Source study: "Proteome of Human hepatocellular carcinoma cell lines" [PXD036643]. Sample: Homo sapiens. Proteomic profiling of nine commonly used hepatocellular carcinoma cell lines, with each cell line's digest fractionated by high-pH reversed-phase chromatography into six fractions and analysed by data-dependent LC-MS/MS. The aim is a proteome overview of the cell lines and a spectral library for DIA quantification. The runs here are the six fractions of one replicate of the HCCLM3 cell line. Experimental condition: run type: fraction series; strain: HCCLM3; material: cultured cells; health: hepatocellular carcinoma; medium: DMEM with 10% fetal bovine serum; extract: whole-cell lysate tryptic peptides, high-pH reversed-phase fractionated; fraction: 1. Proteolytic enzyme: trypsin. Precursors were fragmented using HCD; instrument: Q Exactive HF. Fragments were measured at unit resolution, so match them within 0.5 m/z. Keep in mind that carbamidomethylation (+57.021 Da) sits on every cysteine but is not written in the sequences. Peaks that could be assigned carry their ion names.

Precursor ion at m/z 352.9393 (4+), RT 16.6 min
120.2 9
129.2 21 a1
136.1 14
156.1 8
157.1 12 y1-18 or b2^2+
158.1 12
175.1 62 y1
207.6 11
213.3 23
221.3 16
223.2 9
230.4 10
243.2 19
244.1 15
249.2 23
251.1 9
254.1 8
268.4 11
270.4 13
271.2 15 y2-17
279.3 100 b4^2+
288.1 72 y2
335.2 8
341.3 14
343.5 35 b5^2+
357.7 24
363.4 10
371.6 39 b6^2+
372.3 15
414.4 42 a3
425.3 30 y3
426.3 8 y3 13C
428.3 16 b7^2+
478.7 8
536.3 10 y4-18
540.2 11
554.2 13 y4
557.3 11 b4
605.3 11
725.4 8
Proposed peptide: RREDQGLEHLR
Posterior probability: 0.99
Modifications: none
Calculated monoisotopic mass: 1407.7331 Da
Error: -3.6 ppm
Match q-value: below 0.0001
Source protein: Hexokinase HKDC1 (HKDC1, Q2TB90)
Species: Homo sapiens
Order not fixed by the main ion series: R1-D4